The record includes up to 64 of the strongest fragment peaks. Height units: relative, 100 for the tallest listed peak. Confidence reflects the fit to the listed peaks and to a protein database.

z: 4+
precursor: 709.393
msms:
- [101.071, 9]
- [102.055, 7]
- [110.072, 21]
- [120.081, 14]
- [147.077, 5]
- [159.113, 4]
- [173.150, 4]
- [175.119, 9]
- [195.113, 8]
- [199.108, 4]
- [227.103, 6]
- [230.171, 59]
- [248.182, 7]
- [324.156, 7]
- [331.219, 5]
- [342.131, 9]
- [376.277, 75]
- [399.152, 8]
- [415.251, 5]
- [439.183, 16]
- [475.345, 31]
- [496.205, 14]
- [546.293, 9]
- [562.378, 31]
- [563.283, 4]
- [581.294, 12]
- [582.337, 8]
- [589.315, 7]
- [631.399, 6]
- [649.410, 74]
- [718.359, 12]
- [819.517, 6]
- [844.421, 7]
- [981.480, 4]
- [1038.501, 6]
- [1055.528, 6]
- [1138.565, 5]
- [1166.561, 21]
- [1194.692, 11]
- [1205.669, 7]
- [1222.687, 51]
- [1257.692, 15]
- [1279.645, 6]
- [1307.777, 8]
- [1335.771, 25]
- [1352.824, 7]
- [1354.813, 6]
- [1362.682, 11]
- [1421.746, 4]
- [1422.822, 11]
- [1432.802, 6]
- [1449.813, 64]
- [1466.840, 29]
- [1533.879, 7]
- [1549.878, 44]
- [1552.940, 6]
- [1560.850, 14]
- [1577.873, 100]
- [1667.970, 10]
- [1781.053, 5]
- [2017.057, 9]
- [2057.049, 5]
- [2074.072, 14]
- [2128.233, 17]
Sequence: [TMT6plex]-TGSNEFK[TMT6plex]LNQPPEDGISSVK[TMT6plex] (prob. 99%)
Modified residues: a TMT 6/10/11-plex tag on the N-terminus, a TMT 6/10/11-plex tag on K7 and a TMT 6/10/11-plex tag on K20; Molecular formula: C116[13C]12H207N28[15N]3O40; Monoisotopic mass: 2833.5430 Da; Explained intensity: 72%; Species: Homo sapiens
Annotated peaks:
mz,ion
101.071,immonium Q
102.055,immonium E
120.081,immonium F
195.113,int. PP
199.108,int. PE-CO
227.103,int. PE
230.171,cleaved tag
324.156,int. PPE
331.219,b1
342.131,int. PED
376.277,y1
399.152,int. PEDG
439.183,int. PPED
475.345,y2
496.205,int. PPEDG
562.378,y3
589.315,b4
631.399,y4-H2O
649.410,y4
718.359,b5
819.517,y6
1194.692,a7
1205.669,b7-NH3
1222.687,b7
1257.692,y10
1307.777,a8
1335.771,b8
1449.813,b9
1549.878,a10
1560.850,b10-NH3
1577.873,b10

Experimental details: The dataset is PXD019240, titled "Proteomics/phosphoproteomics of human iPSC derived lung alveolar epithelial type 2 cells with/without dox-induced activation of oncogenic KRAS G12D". The biological material was derived from Homo sapiens. The sample: strain: iPSC line with NKX2-1 GFP and SFTPC tdTomato reporters; material: iPSC-derived alveolar epithelial type 2 cells; genotype: doxycycline-inducible KRAS G12D in AAVS1; extract: whole proteome; tmt mix: doxycycline vs vehicle. The proteins had been digested by trypsin. The instrument was Q Exactive HF-X. Fragment peaks have been charge-reduced to 1+ wherever their charge could be determined.